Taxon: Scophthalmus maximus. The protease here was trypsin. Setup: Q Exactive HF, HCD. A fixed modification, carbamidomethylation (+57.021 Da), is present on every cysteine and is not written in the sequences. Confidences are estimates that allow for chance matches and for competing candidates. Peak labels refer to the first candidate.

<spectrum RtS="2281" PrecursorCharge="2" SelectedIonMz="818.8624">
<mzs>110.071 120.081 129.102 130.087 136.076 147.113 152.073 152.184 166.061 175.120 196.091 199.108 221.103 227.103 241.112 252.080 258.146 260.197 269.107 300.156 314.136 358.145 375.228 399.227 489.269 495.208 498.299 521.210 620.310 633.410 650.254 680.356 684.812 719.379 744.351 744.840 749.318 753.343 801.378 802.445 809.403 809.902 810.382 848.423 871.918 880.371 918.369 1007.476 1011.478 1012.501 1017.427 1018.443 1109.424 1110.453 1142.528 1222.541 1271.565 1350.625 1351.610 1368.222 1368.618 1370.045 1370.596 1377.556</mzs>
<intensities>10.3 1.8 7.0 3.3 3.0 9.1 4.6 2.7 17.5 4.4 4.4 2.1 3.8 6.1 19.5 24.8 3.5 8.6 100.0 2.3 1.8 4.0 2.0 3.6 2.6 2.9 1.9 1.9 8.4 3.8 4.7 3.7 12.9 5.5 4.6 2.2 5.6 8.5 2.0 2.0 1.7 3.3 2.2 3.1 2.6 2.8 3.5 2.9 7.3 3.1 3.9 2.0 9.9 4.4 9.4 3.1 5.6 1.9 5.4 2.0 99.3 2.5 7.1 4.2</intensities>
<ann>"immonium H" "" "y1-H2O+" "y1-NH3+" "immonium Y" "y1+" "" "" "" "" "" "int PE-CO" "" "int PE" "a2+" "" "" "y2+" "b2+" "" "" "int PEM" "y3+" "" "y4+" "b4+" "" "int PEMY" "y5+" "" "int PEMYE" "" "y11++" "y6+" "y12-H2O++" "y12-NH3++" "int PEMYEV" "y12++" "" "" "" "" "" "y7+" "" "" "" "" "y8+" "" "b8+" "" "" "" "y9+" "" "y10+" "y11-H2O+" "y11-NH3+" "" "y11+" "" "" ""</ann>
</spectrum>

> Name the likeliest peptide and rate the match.
MHPEMYEVMNDIK
Certainty: very high, 99%
Next best: nothing close

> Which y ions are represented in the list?
y1, y2, y3, y4, y5, y6, y7, y8, y9, y10, y11 and y12.

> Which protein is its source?
Alanine--glyoxylate aminotransferase (SMAX5B_005787, A0A2U9BJZ0), residues 105 to 117; the same sequence is also encoded elsewhere (other genes: 1).

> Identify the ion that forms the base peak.
It is b2+ at m/z 269.107: the first 2 residues (MH), charge 1+.